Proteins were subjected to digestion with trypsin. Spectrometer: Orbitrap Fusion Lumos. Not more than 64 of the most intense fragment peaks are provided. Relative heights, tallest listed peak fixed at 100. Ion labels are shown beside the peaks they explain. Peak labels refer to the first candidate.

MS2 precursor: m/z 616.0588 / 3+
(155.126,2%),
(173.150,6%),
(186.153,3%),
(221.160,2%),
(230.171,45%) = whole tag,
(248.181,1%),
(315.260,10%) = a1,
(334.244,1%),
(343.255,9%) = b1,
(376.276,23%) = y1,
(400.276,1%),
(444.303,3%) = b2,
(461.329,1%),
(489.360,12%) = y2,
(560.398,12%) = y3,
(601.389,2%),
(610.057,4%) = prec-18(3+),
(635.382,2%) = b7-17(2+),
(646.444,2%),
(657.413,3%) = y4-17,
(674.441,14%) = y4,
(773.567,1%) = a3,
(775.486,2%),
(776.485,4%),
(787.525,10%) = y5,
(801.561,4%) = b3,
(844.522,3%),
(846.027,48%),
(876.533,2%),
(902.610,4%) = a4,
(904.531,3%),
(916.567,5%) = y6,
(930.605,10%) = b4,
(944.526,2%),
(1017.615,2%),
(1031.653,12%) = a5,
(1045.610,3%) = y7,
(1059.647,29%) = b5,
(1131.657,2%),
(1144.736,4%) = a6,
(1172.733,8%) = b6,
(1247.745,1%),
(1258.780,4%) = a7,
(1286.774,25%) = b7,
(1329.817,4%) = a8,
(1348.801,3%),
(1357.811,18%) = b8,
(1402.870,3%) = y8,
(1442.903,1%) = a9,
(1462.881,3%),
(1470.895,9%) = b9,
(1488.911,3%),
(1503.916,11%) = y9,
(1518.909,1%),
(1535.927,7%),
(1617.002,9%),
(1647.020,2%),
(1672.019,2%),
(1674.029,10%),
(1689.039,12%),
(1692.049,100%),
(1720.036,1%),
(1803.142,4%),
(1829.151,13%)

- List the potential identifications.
  1. [+229.1629]-ITK[+229.1629]EELNALK[+229.1629]	0.99

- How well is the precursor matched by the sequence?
  Taking 616.0587 as the calculated m/z, the error equals +0.1 ppm.

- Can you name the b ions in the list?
  b1, b2, b3, b4, b5, b6, b7, b8 and b9.